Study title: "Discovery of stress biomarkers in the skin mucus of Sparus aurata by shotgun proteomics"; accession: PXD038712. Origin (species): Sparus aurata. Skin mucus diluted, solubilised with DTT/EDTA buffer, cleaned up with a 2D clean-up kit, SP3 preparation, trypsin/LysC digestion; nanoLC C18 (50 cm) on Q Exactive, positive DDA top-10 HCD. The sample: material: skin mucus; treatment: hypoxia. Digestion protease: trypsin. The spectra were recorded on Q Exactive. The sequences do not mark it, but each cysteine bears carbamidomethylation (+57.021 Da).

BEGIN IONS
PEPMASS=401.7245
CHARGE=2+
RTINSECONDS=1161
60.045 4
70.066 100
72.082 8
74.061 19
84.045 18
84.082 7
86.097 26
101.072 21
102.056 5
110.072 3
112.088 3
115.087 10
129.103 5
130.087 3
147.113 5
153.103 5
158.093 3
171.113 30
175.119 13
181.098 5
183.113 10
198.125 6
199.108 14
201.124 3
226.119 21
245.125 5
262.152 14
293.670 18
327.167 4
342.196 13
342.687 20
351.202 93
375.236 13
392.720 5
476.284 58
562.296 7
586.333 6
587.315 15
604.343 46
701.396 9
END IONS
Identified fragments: 60.045 S immonium, 70.066 P immonium, 74.061 a1, 84.045 Q-NH3 immonium, 86.097 L/I immonium, 101.072 Q immonium, 112.088 R-NH3 immonium, 158.093 y1-NH3, 171.113 a2, 175.119 y1, 181.098 b2-H2O, 183.113 internal LS-H2O, 198.125 internal PQ-CO, 199.108 b2, 201.124 internal LS, 226.119 internal PQ, 245.125 y2-NH3, 262.152 y2, 293.670 y5-H2O^2, 327.167 b3, 342.196 y6-H2O^2, 342.687 y6-NH3^2, 351.202 y6^2, 375.236 y3, 392.720 precursor-H2O^2, 476.284 y4, 586.333 y5-H2O, 587.315 y5-NH3, 604.343 y5, 701.396 y6
Best candidate: TPQTLSR 99%
Mods: none
Calculated monoisotopic mass: 801.4345 Da
Error: -0.0 ppm
Matched intensity: 91%